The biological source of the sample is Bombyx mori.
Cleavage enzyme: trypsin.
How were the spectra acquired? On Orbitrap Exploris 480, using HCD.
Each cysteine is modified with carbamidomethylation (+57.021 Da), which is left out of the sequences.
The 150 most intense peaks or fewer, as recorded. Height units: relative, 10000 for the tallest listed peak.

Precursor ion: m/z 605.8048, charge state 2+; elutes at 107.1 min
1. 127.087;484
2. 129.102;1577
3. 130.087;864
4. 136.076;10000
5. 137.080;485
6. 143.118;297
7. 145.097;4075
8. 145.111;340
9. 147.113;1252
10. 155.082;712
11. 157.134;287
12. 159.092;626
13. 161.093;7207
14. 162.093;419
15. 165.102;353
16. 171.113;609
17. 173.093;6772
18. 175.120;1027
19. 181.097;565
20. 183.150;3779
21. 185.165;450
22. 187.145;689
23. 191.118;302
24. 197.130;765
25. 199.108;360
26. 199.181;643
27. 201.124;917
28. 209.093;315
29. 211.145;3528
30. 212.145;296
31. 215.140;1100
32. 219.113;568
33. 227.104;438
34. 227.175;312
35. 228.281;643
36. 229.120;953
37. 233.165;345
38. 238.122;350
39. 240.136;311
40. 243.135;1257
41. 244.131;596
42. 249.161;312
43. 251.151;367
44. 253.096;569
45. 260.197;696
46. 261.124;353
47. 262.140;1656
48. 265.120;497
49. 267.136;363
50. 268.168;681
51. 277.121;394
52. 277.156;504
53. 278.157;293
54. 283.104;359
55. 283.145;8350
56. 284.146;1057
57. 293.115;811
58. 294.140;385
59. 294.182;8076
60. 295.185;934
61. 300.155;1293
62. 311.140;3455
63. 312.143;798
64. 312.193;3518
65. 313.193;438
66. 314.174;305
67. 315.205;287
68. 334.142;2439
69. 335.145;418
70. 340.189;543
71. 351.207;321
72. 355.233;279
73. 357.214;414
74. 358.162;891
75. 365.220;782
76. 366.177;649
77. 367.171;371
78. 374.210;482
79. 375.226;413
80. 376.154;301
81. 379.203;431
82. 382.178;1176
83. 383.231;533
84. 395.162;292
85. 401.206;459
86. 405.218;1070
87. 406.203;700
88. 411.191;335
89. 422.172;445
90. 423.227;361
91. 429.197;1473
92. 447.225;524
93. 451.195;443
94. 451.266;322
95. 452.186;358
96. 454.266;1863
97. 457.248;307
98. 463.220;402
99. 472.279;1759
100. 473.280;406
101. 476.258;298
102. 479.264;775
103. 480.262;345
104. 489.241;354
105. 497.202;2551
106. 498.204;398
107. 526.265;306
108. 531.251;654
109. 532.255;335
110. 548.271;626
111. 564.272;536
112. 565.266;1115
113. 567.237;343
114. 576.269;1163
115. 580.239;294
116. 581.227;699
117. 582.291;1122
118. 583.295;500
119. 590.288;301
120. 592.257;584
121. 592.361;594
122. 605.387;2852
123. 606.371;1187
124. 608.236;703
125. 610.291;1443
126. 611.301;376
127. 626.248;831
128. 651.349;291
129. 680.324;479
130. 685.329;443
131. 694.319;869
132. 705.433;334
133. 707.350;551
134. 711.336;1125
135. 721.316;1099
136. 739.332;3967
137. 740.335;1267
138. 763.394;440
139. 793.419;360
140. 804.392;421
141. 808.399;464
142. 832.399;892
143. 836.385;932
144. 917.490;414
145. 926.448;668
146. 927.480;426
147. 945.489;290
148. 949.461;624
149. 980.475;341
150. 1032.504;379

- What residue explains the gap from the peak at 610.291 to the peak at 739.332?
  The spacing comes out at 129.041. That corresponds to glutamate (E), residue mass 129.043.

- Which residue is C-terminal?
  Alanine, symbol A.

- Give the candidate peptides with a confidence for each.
  - YFADLEPLTAA (confidence 99%)

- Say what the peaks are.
  immonium Y (136.08) | immonium Y iso1 (137.08) | y(2) (161.09) | y(3)-H2O (244.13) | y(3) (262.14) | a(2) (283.15) | a(2) iso1 (284.15) | internal-PLT-H2O (294.18) | internal-PLT-H2O iso1 (295.19) | internal-ADL (300.16) | b(2) (311.14) | b(2) iso1 (312.14) | internal-PLT (312.19) | internal-PLT iso1 (313.19) | internal-FAD (334.14) | internal-FAD iso1 (335.15) | internal-LEP (340.19) | y(4)-H2O (357.21) | internal-DLE (358.16) | y(4) (375.23) | b(3) (382.18) | internal-PLTA (383.23) | internal-ADLE (429.20) | internal-FADL (447.23) | y(5)-H2O (454.27) | y(5) (472.28) | y(5) iso1 (473.28) | b(4) (497.20) | b(4) iso1 (498.20) | a(5) (582.29) | a(5) iso1 (583.30) | b(5) (610.29) | a(6) (711.34) | b(6)-H2O (721.32) | b(6) (739.33) | b(6) iso1 (740.34) | b(7) (836.39) | b(9)-H2O (1032.50)

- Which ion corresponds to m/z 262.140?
  m/z 262.140 represents y(3), namely the last 3 residues (TAA), charge 1+.

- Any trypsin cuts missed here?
  The peptide contains none.

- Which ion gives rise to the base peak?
  The peak at m/z 136.076 is assigned to immonium Y, which represents the immonium ion of tyrosine.

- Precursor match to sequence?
  theoretical_mz=605.8032; error=+2.7 ppm.